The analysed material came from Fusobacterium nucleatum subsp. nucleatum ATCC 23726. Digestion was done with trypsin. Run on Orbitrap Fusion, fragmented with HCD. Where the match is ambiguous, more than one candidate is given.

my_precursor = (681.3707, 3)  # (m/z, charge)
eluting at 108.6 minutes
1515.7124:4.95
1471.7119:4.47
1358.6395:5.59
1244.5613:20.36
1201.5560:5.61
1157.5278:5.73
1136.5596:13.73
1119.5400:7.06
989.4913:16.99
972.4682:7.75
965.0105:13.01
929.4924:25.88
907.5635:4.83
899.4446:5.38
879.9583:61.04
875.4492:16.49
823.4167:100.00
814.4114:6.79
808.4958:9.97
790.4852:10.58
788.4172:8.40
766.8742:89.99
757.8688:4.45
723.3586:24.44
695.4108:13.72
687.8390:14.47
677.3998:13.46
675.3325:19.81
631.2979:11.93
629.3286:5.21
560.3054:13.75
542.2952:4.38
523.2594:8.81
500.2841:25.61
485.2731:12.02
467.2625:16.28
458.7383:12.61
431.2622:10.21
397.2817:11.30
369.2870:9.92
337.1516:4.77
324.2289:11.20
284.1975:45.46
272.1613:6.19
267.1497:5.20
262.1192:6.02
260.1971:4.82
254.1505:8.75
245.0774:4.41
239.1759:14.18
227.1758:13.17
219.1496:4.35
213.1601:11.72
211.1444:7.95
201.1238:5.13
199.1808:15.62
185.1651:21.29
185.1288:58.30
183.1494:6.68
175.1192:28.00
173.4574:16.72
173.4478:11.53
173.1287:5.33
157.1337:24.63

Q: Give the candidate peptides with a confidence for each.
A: LAVIISAISEEMREPVER
Estimated confidence: 99%

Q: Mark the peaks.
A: a2 at 157.1337; int(IS-CO) at 173.1287; y1 at 175.1192; b2 at 185.1288; int(VI-CO) at 185.1651; int(II-CO) at 199.1808; int(IS) at 201.1238; int(VI) at 213.1601; int(II) at 227.1758; int(ISA-H2O) at 254.1505; int(ISA) at 272.1613; b3 at 284.1975; a4 at 369.2870; b4 at 397.2817; y7++ at 458.7383; y4 at 500.2841; y8++ at 523.2594; y5 at 629.3286; y10++ at 631.2979; y11++ at 687.8390; y12++ at 723.3586; y13-H2O++ at 757.8688; y13++ at 766.8742; y14-H2O++ at 814.4114; y14++ at 823.4167; y15++ at 879.9583; y7-NH3 at 899.4446; y16++ at 929.4924; y17++ at 965.0105; y9-NH3 at 1157.5278; y10-NH3 at 1244.5613; y13-NH3 at 1515.7124
Another precursor seems to contribute: ENKLPIIVFNSLDEGNLK (3+), giving y2 at 260.1971; y4 at 431.2622; b4 at 485.2731; y5 at 560.3054; y6 at 675.3325; b6 at 695.4108; y7 at 788.4172; b7 at 808.4958; y8 at 875.4492; b8 at 907.5635; y9 at 989.4913; y10 at 1136.5596